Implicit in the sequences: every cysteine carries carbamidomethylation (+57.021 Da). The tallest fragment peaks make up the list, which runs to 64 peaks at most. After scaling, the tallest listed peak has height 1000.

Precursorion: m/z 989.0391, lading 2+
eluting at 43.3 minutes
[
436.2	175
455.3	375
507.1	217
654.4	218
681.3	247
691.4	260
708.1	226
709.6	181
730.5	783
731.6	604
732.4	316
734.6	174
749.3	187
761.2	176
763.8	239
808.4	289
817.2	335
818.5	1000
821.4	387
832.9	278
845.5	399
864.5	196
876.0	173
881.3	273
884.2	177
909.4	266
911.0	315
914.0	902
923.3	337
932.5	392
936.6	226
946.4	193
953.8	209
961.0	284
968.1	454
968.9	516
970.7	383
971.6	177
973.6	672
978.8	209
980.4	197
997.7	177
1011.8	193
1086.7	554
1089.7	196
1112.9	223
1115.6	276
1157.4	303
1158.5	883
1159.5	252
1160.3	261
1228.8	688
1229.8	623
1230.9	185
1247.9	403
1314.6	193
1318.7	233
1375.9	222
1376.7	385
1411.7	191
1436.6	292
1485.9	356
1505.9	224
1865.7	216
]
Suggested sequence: GTADEKFAALQDAGVKTVR
How sure: almost certain, 99%
Not ruled out: -
Molecular formula: C85H141N25O29
Calculated mass: 1976.0327 Da
Precursor mass error: +15.6 ppm
Matched intensity: 24%
Bonds covered: 8 of 18
Observed mass: 1976.064 Da
Ions assigned:
[
436.2	175 ?
455.3	375 ?
507.1	217 ?
654.4	218 ?
681.3	247 ?
691.4	260 ?
708.1	226 ?
709.6	181 ?
730.5	783 y7
731.6	604 ?
732.4	316 ?
734.6	174 ?
749.3	187 b7
761.2	176 ?
763.8	239 ?
808.4	289 ?
817.2	335 y15^2
818.5	1000 ?
821.4	387 ?
832.9	278 ?
845.5	399 y8
864.5	196 ?
876.0	173 ?
881.3	273 ?
884.2	177 ?
909.4	266 ?
911.0	315 ?
914.0	902 ?
923.3	337 ?
932.5	392 ?
936.6	226 ?
946.4	193 ?
953.8	209 ?
961.0	284 ?
968.1	454 ?
968.9	516 ?
970.7	383 ?
971.6	177 ?
973.6	672 y9
978.8	209 ?
980.4	197 ?
997.7	177 ?
1011.8	193 ?
1086.7	554 y10
1089.7	196 ?
1112.9	223 ?
1115.6	276 b11-NH3
1157.4	303 ?
1158.5	883 ?
1159.5	252 ?
1160.3	261 ?
1228.8	688 y12
1229.8	623 y12 isotope
1230.9	185 ?
1247.9	403 ?
1314.6	193 ?
1318.7	233 b13
1375.9	222 y13
1376.7	385 ?
1411.7	191 ?
1436.6	292 ?
1485.9	356 ?
1505.9	224 ?
1865.7	216 ?
]

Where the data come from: Conditions of this sample: organism: Azotobacter chroococcum; strain: NCIMB 8003; material: cells. Cleaved with trypsin. Data were collected with CID fragmentation on Orbitrap Fusion. The fragment scans are low resolution (about ±0.5 m/z).